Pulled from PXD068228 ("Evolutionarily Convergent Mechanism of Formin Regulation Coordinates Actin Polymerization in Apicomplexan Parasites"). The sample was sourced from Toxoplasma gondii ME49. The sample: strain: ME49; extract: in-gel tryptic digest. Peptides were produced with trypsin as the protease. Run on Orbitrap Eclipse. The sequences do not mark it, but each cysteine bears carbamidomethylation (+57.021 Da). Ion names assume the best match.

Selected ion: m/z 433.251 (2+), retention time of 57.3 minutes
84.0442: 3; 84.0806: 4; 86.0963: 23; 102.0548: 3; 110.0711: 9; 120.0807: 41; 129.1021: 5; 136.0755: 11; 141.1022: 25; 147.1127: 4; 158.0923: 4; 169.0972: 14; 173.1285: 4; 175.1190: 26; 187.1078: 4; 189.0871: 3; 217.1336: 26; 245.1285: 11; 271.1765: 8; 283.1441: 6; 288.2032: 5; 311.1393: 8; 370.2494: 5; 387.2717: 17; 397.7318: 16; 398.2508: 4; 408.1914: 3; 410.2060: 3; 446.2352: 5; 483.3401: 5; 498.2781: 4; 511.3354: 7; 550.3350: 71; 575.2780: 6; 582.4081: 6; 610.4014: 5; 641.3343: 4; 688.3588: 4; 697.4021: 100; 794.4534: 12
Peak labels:
- 175.12: y1
- 288.20: y2
- 387.27: y3
- 550.34: y4
- 697.40: y5
- 794.45: y6
- 397.73: y6²⁺
- 169.10: b2
- 158.09: y1-NH3
- 271.18: y2-NH3
- 370.25: y3-NH3
- 141.10: a2
- 217.13: internal-PF-CO
- 245.13: internal-PF
- 283.14: internal-FY-CO
- 311.14: internal-FY
- 408.19: internal-PFY
- 410.21: internal-FYV
- 86.10: immonium L/I
- 120.08: immonium F
- 136.08: immonium Y
Assignment: APFYVLR [0.99]
Modifications: none
Monoisotopic mass: 864.4858 Da
Explained intensity: 83%
Bond coverage: 6 of 6
From protein: FACT complex subunit (FACT140, A0A125YHC4)
Organism: Toxoplasma gondii
Neutral mass: 864.487 Da
Residues whose order the peaks leave open: none